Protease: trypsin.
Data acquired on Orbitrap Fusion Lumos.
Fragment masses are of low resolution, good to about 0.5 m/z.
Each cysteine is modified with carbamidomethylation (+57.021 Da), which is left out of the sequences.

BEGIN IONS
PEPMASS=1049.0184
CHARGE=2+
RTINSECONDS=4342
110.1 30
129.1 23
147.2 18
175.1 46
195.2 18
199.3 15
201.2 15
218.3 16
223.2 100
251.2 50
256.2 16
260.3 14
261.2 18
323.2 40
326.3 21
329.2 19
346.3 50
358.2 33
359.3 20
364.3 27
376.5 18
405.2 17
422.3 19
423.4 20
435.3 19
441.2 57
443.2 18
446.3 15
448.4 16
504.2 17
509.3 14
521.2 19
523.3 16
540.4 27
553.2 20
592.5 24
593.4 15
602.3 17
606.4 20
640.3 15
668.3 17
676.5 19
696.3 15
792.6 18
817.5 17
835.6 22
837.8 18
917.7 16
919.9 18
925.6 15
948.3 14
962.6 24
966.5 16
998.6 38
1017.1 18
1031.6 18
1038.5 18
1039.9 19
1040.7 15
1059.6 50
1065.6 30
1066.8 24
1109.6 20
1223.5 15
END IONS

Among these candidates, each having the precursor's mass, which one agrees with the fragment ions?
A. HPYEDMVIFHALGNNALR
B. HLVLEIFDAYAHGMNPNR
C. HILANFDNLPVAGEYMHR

The answer is HILANFDNLPVAGEYMHR, option C. The matched b and y ions number 2 for A, 6 for B and 12 for C.

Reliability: 99%
Explained peaks:
y1+: 175.1
y3+: 443.2
y4+: 606.4
y8+: 962.6
y9+: 1059.6
b2+: 251.2
b3+: 364.3
b4+: 435.3
b8+: 925.6
b9+: 1038.5
b3-H2O+: 346.3
a2+: 223.2